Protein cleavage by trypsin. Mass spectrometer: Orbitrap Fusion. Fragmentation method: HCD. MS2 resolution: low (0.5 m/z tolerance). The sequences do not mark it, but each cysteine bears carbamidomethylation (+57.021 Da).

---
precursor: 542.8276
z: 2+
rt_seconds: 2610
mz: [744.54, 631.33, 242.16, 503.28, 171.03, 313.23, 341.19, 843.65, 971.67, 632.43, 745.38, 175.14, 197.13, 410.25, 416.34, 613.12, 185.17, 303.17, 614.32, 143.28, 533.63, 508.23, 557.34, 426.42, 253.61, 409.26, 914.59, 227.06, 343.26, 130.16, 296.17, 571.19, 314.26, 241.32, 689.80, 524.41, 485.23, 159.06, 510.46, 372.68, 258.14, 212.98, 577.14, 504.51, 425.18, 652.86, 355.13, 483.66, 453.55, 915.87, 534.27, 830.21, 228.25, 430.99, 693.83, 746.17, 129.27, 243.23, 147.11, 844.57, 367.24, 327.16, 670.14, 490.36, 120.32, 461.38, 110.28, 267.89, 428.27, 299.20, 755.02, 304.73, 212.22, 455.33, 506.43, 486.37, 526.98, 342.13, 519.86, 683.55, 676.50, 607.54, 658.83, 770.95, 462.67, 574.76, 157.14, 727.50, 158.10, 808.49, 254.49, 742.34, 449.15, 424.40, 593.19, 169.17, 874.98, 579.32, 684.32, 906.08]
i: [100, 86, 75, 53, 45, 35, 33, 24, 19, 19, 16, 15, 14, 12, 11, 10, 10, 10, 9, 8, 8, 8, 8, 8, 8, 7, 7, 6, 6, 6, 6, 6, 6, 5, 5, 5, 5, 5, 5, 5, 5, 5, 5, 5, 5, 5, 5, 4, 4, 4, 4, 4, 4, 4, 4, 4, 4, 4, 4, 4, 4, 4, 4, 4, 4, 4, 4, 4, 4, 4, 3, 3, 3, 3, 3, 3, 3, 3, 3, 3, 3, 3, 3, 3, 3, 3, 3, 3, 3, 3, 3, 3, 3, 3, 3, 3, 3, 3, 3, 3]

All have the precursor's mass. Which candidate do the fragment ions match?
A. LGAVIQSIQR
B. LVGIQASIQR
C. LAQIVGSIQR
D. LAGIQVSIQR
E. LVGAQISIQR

A, peptide LGAVIQSIQR. Looking at matched b and y ions, we get 14 for A, 8 for B, 9 for C, 11 for D and 10 for E.

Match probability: 0.99
Assignments:
y1-H2O	157.14
b2	171.03
y1	175.14
b3	242.16
y2	303.17
a4	313.23
b4	341.19
y3	416.34
y4	503.28
prec-H2O^2+	533.63
y5	631.33
y5 M+1	632.43
y6	744.54
y6 M+1	745.38
y7	843.65
y7 M+1	844.57
y8	914.59
y9	971.67